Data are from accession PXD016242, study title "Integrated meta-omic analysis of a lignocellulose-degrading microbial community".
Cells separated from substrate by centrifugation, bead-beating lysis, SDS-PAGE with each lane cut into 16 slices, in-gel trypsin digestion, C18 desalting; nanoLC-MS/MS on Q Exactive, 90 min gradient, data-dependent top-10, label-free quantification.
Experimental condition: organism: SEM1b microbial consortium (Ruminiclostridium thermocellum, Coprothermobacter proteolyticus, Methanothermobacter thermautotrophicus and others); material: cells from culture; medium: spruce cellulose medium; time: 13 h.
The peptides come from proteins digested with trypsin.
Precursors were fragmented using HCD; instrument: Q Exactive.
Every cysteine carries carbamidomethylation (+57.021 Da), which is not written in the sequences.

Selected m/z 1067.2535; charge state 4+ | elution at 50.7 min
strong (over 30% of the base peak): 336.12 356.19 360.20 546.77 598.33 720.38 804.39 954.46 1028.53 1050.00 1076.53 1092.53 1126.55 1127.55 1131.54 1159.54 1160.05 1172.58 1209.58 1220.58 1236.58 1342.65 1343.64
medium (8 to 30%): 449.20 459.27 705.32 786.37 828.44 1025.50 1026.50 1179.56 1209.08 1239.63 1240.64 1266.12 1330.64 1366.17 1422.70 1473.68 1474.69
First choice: DGYIQQVDTPTNLYERPCNMFVAGFIGSPQM(+15.99)NFVNAR
Estimated confidence: 90%
Also possible: none in contention
Modified residues: oxidation on M31
Bonds covered: 10 of 36
Measured neutral mass: 4264.985 Da
What each peak is:
336.12: b3
356.19: internal QQV
360.20: y3
449.20: b4
459.27: y4
546.77: y9^2+
705.32: b6
720.38: y6
786.37: b7-18
804.39: b7
1028.53: y9-64
1092.53: y9
1172.58: y11-64
1179.56: y10
1236.58: y11